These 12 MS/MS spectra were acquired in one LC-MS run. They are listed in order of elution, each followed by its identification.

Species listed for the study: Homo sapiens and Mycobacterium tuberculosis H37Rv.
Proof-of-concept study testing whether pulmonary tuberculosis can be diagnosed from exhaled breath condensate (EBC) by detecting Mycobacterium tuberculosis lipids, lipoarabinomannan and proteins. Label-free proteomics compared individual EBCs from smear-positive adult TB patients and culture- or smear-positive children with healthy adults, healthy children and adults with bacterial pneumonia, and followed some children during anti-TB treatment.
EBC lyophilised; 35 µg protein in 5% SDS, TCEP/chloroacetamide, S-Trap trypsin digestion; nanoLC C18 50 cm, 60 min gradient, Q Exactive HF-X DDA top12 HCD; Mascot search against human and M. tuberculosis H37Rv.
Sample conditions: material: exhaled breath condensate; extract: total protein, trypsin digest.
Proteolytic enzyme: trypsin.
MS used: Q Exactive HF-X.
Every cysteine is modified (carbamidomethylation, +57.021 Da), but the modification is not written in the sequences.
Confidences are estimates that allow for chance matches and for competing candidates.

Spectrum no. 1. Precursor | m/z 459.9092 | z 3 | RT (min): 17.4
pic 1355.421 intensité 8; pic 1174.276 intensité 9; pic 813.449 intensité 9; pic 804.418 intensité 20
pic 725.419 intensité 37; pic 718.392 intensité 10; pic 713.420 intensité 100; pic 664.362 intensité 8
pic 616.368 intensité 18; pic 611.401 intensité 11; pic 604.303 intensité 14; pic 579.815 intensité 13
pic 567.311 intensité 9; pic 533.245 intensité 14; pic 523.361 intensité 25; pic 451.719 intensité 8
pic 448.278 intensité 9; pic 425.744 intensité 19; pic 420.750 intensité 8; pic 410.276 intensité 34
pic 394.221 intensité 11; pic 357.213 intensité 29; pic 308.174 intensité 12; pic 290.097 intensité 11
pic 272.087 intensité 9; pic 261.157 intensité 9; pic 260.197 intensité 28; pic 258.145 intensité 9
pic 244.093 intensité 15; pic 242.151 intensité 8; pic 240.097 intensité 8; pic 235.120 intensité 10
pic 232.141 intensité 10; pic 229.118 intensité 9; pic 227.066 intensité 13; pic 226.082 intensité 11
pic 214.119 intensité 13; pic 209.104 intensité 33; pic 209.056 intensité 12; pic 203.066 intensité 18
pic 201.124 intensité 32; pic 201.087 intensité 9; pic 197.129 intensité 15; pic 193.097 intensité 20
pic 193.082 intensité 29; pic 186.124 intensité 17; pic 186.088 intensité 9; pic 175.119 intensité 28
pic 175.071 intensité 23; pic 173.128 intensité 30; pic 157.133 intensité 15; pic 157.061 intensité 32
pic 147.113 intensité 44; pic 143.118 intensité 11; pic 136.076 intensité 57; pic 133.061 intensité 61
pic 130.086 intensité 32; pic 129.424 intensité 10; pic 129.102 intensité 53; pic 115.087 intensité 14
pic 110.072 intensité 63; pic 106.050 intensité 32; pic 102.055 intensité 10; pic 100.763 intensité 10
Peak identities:
147.113 → y1
260.197 → y2
448.278 → y4
616.368 → y6
713.420 → y7
357.213 → y7++
425.744 → y8++
244.093 → b2
129.102 → y1-H2O
130.086 → y1-NH3
226.082 → b2-H2O
227.066 → b2-NH3
308.174 → int(VAH)
567.311 → int(PPASTI)
110.072 → immonium H
Sequence: DQNVAHPPASTIK [0.99]
Cleavages seen: 7 of 12

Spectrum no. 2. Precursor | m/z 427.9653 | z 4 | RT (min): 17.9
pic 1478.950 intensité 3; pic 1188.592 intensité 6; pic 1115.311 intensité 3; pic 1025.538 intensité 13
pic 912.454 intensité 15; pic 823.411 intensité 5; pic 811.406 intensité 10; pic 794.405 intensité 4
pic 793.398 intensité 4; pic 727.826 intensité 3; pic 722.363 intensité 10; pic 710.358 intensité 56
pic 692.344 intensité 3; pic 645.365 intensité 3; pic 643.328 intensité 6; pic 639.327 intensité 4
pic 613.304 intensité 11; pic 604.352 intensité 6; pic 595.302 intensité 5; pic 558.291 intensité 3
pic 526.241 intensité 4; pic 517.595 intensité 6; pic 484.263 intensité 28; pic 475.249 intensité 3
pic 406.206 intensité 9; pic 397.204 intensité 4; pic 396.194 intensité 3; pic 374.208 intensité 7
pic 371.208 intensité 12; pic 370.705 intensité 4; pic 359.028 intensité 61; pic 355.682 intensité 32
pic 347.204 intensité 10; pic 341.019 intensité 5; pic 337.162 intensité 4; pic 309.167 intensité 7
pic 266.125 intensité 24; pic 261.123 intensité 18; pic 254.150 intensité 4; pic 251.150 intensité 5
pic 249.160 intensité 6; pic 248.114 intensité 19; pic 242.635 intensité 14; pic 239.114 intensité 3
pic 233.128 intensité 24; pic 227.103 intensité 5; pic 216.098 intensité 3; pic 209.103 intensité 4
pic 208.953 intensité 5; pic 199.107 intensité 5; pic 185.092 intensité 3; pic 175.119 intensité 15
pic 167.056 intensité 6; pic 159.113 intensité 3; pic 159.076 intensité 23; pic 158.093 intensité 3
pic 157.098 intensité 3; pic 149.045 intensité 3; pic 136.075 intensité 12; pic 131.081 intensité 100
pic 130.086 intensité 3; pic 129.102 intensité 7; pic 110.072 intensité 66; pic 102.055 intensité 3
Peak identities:
175.119 → y1
347.204 → y3
484.263 → y4
242.635 → y4++
613.304 → y5
710.358 → y6
355.682 → y6++
811.406 → y7
406.206 → y7++
912.454 → y8
1025.538 → y9
1188.592 → y10
643.328 → y11++
517.595 → y14+++
159.076 → b2
216.098 → b3
158.093 → y1-NH3
692.344 → y6-H2O
793.398 → y7-H2O
397.204 → y7-H2O++
131.081 → a2
199.107 → int(TP)
209.103 → int(AH)
227.103 → int(PE)
233.128 → int(PY-CO)
239.114 → int(HT)
261.123 → int(PY)
266.125 → int(GAH)
337.162 → int(AGAH)
374.208 → int(PYL)
102.055 → immonium E
110.072 → immonium H
136.075 → immonium Y
Sequence: SAGAHPYLTTPEHTAR [0.99]
Cleavages seen: 12 of 15

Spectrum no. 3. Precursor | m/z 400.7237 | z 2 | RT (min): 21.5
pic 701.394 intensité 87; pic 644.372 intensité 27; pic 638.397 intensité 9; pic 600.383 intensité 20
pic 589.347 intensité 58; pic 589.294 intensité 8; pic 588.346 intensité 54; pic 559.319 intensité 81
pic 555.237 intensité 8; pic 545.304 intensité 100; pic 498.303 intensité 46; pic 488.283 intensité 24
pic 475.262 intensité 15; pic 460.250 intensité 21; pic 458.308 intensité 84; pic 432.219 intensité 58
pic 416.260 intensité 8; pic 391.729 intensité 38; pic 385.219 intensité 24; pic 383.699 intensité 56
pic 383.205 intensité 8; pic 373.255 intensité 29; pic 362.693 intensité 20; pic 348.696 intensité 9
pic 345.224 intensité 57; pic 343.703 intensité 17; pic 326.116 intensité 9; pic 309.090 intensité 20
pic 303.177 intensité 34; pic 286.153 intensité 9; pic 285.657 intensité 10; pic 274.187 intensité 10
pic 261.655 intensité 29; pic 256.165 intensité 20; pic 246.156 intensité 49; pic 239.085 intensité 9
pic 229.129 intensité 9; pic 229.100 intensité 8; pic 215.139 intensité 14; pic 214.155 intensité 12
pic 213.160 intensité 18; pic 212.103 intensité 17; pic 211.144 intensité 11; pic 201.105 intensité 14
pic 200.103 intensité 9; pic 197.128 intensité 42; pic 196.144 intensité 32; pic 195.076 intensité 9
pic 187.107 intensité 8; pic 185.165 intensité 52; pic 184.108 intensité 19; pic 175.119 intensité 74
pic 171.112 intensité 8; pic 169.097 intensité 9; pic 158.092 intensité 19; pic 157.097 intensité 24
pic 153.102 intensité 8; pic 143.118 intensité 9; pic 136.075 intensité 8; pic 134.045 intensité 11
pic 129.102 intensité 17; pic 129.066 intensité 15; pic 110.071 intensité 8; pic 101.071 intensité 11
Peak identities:
175.119 → y1
246.156 → y2
345.224 → y3
458.308 → y4
589.347 → y5
343.703 → y6++
212.103 → b2
158.092 → y1-NH3
229.129 → y2-NH3
195.076 → b2-NH3
326.116 → b3-NH3
184.108 → a2
Sequence: NPMIVAR [0.90]
Cleavages seen: 6 of 6

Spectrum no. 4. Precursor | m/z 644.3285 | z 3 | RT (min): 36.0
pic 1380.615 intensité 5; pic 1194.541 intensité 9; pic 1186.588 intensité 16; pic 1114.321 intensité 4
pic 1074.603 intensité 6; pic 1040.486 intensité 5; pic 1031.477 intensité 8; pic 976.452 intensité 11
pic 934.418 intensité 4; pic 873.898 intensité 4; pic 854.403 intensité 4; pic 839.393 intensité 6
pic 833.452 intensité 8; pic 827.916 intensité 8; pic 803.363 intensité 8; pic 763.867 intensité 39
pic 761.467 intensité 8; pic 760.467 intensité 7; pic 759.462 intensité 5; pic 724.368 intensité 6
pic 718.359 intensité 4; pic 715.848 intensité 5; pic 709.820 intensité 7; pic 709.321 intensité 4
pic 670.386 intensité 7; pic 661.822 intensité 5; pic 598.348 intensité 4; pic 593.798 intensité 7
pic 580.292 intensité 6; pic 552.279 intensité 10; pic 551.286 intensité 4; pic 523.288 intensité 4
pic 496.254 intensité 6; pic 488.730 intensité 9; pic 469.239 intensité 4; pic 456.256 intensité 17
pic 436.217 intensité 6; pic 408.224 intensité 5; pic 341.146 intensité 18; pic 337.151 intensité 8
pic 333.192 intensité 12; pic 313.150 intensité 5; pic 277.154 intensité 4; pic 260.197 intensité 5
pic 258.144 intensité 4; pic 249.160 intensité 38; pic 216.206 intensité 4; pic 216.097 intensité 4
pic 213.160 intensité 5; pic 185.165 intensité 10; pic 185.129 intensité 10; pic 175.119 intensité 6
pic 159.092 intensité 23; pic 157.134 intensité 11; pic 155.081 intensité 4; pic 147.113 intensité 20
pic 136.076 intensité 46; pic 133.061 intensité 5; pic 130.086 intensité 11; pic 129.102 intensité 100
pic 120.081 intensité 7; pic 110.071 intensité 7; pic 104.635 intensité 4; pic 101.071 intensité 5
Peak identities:
147.113 → y1
333.192 → y2
496.254 → y3
313.150 → y4++
724.368 → y5
839.393 → y6
976.452 → y7
488.730 → y7++
1186.588 → y9
593.798 → y9++
763.867 → y13++
827.916 → y14++
552.279 → y14+++
277.154 → b2
718.359 → b13++
129.102 → y1-H2O
130.086 → y1-NH3
249.160 → a2
155.081 → int(PG)
341.146 → int(PGGE)
551.286 → int(PGGEPI)
110.071 → immonium H
136.076 → immonium Y
159.092 → immonium W
Sequence: YIKPGGEPIHDVEYWK [0.99]
Cleavages seen: 10 of 15

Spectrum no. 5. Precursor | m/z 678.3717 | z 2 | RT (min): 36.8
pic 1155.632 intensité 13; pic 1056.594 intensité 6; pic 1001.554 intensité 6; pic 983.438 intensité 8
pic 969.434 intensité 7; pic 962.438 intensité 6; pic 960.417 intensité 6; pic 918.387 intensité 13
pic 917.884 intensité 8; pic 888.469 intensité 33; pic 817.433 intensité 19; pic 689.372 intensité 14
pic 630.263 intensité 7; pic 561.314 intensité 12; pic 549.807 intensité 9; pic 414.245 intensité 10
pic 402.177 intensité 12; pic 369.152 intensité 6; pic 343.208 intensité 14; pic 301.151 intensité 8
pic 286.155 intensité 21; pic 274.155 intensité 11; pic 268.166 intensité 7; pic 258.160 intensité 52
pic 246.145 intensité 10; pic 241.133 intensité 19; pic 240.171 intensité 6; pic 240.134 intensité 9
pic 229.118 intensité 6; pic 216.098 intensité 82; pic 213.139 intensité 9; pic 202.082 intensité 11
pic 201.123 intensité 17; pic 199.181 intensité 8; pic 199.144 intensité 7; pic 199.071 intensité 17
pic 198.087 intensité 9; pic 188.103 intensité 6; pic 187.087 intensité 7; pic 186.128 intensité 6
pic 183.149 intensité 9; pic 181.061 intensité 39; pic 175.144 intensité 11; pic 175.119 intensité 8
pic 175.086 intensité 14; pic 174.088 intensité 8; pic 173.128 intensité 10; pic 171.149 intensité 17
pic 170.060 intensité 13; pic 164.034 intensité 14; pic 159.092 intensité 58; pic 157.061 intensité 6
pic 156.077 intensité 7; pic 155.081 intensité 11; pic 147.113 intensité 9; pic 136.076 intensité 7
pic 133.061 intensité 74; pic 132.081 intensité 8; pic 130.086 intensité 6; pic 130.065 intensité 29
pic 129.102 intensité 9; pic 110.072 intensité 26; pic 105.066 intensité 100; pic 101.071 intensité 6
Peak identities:
175.119 → y1
343.208 → y3
414.245 → y4
561.314 → y5
689.372 → y6
817.433 → y7
888.469 → y8
1001.554 → y9
549.807 → y10++
1155.632 → y11
201.123 → b2
240.134 → b3-H2O
173.128 → a2
101.071 → immonium Q
Sequence: VTGPIAQQFAPAR [0.90]
Cleavages seen: 10 of 12

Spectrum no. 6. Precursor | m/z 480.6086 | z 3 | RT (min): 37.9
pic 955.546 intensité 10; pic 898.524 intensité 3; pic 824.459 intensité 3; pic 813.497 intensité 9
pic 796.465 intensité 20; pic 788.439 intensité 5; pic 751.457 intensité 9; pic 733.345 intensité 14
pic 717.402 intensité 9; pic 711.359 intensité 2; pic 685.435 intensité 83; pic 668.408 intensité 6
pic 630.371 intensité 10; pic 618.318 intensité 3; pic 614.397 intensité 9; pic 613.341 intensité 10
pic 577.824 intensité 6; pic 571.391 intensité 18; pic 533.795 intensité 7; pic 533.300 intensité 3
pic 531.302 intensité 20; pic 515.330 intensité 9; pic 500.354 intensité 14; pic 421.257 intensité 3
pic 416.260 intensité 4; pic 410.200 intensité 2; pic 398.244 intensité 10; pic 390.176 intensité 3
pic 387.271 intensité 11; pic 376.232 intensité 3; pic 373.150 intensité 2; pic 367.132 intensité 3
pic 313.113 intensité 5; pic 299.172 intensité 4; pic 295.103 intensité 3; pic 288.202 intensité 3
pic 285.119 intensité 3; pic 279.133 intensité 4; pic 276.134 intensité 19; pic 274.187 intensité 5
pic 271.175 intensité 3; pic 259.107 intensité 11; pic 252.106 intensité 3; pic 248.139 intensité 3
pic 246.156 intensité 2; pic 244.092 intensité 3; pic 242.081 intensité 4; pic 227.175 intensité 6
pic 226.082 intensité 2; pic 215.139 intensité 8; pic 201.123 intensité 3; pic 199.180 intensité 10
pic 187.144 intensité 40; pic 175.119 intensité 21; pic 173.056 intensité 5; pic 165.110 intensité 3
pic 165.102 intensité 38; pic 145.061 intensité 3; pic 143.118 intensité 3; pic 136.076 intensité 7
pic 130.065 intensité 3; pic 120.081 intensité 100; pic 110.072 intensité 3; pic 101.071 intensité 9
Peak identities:
175.119 → y1
246.156 → y2
416.260 → y4
515.330 → y5
614.397 → y6
751.457 → y7
376.232 → y7++
898.524 → y8
955.546 → y9
577.824 → y11++
613.341 → y12++
215.139 → b2
533.795 → y10-NH3++
187.144 → a2
101.071 → immonium Q
110.072 → immonium H
120.081 → immonium F
Sequence: TLAAQGFHVVAVAR [0.99]
Cleavages seen: 10 of 13
Looks chimeric with: FQNALLVR (2+), giving y2 274.187, b2 276.134, y3 387.271, b3 390.176, y4 500.354, y5 571.391, y6 685.435, y7 813.497

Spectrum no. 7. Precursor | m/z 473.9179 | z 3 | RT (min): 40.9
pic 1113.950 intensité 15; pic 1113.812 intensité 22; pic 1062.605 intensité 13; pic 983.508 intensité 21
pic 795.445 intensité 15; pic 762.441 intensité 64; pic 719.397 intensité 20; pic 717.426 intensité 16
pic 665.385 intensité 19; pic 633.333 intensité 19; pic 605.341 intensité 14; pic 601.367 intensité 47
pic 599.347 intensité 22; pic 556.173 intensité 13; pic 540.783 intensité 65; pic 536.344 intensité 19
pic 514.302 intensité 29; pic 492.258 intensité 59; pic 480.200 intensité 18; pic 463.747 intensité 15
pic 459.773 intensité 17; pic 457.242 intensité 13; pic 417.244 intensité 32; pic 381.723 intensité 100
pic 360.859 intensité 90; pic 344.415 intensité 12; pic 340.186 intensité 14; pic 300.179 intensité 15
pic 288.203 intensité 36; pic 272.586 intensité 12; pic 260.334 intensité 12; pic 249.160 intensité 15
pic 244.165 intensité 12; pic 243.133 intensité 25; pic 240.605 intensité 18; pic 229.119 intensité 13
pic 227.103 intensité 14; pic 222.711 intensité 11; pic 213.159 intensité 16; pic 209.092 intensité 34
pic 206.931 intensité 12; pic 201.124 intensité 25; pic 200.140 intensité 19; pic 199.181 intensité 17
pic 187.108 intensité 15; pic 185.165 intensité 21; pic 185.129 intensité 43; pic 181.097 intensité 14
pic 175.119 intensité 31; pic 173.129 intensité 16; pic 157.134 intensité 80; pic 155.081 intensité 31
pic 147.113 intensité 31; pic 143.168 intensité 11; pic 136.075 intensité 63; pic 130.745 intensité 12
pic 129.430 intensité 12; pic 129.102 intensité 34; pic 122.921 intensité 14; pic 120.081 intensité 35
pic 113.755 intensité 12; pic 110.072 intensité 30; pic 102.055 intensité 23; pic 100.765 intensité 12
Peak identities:
175.119 → y1
288.203 → y2
417.244 → y3
601.367 → y5
795.445 → y7
463.747 → y8++
983.508 → y9
492.258 → y9++
540.783 → y10++
360.859 → y10+++
227.103 → b2
340.186 → b3
209.092 → b2-H2O
102.055 → a1
480.200 → int(PGMGH)
110.072 → immonium H
Sequence: EPIPGMGHAIELR [0.99]
Cleavages seen: 9 of 12

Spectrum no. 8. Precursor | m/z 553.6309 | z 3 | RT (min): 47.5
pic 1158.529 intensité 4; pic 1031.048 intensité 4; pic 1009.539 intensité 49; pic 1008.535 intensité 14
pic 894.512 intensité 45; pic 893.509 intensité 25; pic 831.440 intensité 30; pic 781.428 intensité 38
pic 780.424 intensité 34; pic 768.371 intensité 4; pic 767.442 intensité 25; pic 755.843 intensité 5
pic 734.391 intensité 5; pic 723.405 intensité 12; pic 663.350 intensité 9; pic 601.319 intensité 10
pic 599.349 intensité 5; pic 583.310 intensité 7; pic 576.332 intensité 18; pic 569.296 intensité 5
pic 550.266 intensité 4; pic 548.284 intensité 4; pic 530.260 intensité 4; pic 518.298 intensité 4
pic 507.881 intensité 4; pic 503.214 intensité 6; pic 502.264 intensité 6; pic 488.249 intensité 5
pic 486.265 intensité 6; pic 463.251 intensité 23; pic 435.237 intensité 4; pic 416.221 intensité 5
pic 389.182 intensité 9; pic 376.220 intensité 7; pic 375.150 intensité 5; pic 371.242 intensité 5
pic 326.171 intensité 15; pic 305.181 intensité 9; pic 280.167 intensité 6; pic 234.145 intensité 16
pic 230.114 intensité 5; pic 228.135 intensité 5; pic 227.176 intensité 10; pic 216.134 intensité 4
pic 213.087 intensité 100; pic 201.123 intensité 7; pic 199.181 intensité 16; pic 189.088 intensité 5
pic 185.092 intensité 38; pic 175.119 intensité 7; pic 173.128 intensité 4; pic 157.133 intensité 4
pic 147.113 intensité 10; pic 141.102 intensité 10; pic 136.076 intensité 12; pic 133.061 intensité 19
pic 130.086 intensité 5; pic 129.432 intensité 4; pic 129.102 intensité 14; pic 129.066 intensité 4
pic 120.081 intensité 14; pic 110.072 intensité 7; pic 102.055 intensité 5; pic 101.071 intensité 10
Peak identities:
175.119 → y1
435.237 → y3
550.266 → y4
663.350 → y5
734.391 → y6
831.440 → y7
416.221 → y7++
227.176 → b2
601.319 → b6
371.242 → y3-CH4SO
486.265 → y4-CH4SO
599.349 → y5-CH4SO
767.442 → y7-CH4SO
583.310 → b6-H2O
199.181 → a2
101.071 → immonium Q
102.055 → immonium E
Sequence: ILTSGEVQPAIDM(+15.99)LR [0.90]
Cleavages seen: 8 of 14

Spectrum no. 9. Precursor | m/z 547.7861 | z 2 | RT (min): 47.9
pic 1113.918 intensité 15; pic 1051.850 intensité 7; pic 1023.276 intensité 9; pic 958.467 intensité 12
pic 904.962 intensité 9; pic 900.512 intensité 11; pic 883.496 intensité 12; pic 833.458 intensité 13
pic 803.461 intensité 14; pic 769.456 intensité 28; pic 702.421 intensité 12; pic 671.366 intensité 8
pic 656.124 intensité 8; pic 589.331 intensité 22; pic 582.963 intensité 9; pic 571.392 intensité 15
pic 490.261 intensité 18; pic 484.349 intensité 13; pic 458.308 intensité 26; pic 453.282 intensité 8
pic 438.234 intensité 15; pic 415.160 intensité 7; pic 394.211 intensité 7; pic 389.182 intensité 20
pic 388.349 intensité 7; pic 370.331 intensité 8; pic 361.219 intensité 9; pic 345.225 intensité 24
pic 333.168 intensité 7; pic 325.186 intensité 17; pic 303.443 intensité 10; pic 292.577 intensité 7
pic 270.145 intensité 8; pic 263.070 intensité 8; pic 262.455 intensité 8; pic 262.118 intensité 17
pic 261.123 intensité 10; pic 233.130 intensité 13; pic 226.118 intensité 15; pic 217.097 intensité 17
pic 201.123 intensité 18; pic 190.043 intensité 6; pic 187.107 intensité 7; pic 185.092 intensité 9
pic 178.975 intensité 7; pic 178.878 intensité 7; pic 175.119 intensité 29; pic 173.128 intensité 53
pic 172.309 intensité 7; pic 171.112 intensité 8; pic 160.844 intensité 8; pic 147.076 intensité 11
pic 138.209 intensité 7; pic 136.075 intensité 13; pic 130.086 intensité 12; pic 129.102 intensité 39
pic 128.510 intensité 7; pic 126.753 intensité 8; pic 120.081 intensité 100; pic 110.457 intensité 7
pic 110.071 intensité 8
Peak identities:
175.119 → y1
345.225 → y3
458.308 → y4
571.392 → y5
833.458 → y7
262.118 → b2
769.456 → y7-CH4SO
883.496 → y8-CH4SO
120.081 → immonium F
Sequence: FNDM(+15.99)ILGLR [0.99]
Cleavages seen: 5 of 8

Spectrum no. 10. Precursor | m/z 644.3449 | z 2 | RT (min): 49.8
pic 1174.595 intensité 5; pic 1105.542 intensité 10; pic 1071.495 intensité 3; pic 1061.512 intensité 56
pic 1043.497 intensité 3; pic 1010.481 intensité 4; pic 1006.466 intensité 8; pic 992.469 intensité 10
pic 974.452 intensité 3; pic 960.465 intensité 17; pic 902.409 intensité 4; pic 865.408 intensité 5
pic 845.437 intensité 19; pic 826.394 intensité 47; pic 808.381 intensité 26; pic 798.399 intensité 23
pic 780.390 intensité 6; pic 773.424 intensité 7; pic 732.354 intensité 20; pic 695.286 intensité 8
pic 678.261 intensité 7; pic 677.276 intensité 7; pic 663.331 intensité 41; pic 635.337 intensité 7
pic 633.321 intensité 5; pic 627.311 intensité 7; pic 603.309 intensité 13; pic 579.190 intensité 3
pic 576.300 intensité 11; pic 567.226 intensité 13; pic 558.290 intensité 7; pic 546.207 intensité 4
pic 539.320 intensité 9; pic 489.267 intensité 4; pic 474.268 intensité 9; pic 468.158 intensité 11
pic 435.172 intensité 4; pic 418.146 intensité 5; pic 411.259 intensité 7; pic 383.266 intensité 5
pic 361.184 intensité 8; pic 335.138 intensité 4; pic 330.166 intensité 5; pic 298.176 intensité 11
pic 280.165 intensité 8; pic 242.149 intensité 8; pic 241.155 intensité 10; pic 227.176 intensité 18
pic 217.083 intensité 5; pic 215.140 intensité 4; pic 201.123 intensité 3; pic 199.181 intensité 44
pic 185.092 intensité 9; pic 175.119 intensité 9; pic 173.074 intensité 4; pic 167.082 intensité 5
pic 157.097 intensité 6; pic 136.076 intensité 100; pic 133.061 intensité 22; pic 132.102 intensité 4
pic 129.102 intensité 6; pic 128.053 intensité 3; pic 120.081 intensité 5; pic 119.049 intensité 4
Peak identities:
175.119 → y1
361.184 → y3
474.268 → y4
603.309 → y5
732.354 → y6
845.437 → y7
960.465 → y8
1061.512 → y9
1174.595 → y10
227.176 → b2
1043.497 → y9-H2O
199.181 → a2
635.337 → precursor-H2O++
330.166 → int(LTD)
Sequence: LLTDLEEIGER [0.99]
Cleavages seen: 9 of 10

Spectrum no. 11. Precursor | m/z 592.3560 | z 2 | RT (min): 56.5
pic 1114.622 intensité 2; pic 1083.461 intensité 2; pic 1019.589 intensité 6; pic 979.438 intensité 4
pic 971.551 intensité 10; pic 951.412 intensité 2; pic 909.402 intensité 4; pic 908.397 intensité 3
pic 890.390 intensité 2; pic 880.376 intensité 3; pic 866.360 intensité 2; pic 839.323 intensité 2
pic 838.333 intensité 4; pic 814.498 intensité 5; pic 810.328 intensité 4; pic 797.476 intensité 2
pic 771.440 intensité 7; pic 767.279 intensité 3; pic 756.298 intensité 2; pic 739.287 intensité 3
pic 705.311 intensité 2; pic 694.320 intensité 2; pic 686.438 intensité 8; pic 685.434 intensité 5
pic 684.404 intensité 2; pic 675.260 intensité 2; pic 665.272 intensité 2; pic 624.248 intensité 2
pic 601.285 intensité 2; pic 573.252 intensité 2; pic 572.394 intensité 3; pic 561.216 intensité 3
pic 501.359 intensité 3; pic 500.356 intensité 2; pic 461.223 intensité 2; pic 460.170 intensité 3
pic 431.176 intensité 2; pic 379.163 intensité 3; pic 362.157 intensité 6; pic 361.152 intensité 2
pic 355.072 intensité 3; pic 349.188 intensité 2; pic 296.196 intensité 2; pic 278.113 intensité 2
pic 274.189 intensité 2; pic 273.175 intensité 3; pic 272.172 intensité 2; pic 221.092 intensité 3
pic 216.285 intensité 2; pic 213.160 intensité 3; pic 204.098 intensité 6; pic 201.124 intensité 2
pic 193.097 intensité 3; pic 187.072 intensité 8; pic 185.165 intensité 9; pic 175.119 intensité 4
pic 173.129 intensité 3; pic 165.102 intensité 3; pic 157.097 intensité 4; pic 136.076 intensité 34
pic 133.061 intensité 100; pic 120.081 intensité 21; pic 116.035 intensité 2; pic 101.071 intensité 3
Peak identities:
175.119 → y1
272.172 → y2
684.404 → y6
771.440 → y7
971.551 → y9
213.160 → b2
296.196 → b3-H2O
185.165 → a2
Sequence: LVTVSELLGPR [0.90]
Cleavages seen: 5 of 10

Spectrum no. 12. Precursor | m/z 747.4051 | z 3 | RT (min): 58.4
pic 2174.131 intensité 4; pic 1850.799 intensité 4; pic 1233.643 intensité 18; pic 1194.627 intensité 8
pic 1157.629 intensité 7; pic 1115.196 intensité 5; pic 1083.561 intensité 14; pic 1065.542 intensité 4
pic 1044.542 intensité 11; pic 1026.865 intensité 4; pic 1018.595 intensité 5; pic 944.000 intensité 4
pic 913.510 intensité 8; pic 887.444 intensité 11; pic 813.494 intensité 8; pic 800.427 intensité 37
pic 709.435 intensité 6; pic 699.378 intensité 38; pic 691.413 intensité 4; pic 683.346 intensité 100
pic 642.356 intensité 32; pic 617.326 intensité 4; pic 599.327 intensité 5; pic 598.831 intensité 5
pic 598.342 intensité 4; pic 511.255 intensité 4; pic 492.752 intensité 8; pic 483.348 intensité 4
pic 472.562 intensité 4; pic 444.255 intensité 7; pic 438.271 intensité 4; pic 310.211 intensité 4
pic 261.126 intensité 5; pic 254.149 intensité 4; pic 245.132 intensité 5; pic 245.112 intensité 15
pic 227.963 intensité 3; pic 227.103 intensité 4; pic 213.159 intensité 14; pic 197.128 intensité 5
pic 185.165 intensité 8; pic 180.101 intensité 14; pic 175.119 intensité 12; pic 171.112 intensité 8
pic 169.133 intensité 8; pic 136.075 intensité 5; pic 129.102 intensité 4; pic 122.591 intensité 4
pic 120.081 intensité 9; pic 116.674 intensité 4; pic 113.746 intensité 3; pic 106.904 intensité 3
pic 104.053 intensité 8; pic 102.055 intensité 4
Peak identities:
175.119 → y1
444.255 → y4
642.356 → y6
699.378 → y7
800.427 → y8
913.510 → y9
1044.542 → y10
1157.629 → y11
213.159 → b2
887.444 → b10
1083.561 → b12
438.271 → b5-H2O
1065.542 → b12-H2O
185.165 → a2
169.133 → int(PV-CO)
171.112 → int(VA)
197.128 → int(PV)
245.132 → int(IM)
310.211 → int(PVI)
104.053 → immonium M
Sequence: IVATATSGADPVIMLTGPTPATR [0.90]
Cleavages seen: 10 of 22